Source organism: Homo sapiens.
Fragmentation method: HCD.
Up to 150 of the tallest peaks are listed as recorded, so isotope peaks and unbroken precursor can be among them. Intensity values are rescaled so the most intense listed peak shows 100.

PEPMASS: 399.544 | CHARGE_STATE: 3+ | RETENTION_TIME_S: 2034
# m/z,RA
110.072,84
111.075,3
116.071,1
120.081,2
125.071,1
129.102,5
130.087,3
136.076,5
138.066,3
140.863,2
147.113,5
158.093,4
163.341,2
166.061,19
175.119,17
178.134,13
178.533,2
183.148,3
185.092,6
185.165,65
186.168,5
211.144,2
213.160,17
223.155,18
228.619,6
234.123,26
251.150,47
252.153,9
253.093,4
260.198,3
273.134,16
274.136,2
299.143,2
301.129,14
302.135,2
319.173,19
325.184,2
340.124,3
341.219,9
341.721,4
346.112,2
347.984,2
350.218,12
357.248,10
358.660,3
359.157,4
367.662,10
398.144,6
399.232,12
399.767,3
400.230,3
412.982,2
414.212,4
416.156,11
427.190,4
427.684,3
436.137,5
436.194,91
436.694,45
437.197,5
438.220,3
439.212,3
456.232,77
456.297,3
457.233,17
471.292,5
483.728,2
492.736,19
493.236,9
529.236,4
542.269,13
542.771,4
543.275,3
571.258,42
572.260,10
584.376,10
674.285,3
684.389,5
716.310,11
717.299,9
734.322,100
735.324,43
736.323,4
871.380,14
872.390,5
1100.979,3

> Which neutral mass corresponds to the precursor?
1195.610 Da, obtained as 3 × (m/z − 1.00728).

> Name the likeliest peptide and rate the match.
IVLHYN[+0.9840]HSGR (confidence 99%)

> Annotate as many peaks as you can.
  175.119 y1
  319.173 y3
  456.232 y4
  228.619 y4++
  571.258 y5
  734.322 y6
  367.662 y6++
  871.380 y7
  436.194 y7++
  492.736 y8++
  542.269 y9++
  213.160 b2
  158.093 y1-NH3
  438.220 y4-H2O
  716.310 y6-H2O
  717.299 y6-NH3
  358.660 y6-H2O++
  427.190 y7-H2O++
  427.684 y7-NH3++
  483.728 y8-H2O++
  185.165 a2
  223.155 int. LH-CO
  251.150 int. LH
  253.093 int. N[+0.9840]H
  273.134 int. HY-CO
  301.129 int. HY
  340.124 int. N[+0.9840]HS
  350.218 int. VLH
  414.212 int. LHY
  416.156 int. HYN[+0.9840]
  529.236 int. LHYN[+0.9840]
  110.072 Imm-H
  136.076 Imm-Y
  111.075 Imm-H 13C
  186.168 a2 13C
  252.153 int. LH 13C
  274.136 int. HY-CO 13C
  302.135 int. HY 13C
  436.694 y7++ 13C
  437.197 y7++ 13C2
  457.233 y4 13C
  493.236 y8++ 13C
  542.771 y9++ 13C
  543.275 y9++ 13C2
  572.260 y5 13C
  735.324 y6 13C
  736.323 y6 13C2
  872.390 y7 13C

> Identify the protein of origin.
Sphingosine 1-phosphate receptor 4 (S1PR4, O95977), residues 25 to 34.

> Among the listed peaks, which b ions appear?
b2.

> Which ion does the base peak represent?
Peak at m/z 734.322, assigned y6: the last 6 residues (YNHSGR), charge 1+.

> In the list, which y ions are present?
y1, y3, y4, y5, y6, y7, y8 and y9.